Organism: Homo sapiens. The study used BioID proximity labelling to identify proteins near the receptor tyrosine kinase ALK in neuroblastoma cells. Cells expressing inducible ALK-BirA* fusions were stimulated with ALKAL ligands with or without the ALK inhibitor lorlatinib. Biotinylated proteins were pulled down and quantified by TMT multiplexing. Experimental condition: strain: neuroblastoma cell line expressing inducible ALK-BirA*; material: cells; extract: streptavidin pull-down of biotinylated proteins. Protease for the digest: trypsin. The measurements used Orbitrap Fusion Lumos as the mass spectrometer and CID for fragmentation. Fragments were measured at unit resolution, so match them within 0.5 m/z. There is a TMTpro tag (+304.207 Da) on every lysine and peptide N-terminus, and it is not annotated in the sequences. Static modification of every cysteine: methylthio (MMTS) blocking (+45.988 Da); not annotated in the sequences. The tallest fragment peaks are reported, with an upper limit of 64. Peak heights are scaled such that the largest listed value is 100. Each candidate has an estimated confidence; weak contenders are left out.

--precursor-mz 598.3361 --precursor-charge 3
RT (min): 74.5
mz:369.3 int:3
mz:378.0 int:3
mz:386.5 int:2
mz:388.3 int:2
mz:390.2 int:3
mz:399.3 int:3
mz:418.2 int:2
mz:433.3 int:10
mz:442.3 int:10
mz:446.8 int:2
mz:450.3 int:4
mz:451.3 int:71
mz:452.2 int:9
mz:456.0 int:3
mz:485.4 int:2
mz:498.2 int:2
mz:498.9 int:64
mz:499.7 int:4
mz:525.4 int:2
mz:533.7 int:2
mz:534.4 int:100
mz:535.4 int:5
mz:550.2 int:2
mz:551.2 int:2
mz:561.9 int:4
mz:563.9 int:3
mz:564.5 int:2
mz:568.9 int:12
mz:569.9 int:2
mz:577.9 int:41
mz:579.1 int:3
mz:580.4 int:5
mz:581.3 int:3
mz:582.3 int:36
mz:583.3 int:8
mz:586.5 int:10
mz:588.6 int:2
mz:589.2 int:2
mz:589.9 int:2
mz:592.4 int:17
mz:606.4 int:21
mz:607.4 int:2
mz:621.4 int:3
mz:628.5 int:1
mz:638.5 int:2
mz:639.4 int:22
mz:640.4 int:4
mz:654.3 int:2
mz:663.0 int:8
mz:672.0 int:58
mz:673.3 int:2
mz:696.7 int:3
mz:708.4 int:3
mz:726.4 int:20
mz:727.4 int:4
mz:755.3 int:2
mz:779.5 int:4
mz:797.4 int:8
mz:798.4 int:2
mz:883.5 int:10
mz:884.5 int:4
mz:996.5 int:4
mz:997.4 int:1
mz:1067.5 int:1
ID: FMATQIASGMK
Certainty: very high
Lower-ranked matches: n/a
Theoretical neutral mass: 1791.9872 Da | Precursor mass error: -0.4 ppm | Backbone bonds with an ion: 7 of 10 | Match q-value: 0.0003 | Precursor neutral mass: 1791.986 Da
What each peak is: 399.3 [y5^2]; 433.3 [b5-H2O^2 or y1-H2O]; 442.3 [b5^2]; 451.3 [y1]; 456.0 [y6^2]; 498.9 [b6^2]; 534.4 [b7^2]; 568.9 [b8-H2O^2]; 577.9 [b8^2]; 582.3 [y2]; 592.4 [parent-H2O^3]; 621.4 [y3-H2O]; 639.4 [y3]; 640.4 [y3 iso1]; 654.3 [b3]; 672.0 [b10^2]; 708.4 [y4-H2O]; 726.4 [y4]; 797.4 [y5]; 798.4 [y5 iso1]; 883.5 [b5]; 884.5 [b5 iso1]; 996.5 [b6]; 997.4 [b6 iso1]; 1067.5 [b7]